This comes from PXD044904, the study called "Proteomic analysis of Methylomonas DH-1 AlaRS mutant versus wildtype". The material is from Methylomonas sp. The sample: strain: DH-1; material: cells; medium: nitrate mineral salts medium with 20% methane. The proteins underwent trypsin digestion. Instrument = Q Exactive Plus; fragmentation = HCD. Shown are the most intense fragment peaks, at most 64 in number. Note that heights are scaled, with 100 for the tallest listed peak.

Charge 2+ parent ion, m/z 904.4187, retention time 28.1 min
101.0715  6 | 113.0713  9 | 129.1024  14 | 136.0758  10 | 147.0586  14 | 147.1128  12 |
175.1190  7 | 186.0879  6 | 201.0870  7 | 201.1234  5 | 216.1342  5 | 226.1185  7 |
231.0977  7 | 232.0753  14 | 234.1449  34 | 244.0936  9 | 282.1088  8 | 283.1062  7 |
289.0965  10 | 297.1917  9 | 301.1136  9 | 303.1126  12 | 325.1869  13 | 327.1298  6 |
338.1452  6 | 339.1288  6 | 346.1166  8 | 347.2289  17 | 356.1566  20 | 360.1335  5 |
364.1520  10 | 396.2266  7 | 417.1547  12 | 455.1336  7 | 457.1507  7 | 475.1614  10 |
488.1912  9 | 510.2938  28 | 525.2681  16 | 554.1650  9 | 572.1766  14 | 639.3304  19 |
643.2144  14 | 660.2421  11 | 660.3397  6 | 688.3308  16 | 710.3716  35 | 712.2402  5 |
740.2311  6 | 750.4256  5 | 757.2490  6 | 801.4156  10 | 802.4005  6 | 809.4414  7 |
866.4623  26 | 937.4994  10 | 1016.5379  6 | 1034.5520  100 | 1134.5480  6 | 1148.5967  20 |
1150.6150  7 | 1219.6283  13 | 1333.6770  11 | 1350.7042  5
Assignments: no ion series assigned
Call: unidentified
Neutral mass: 1806.823 Da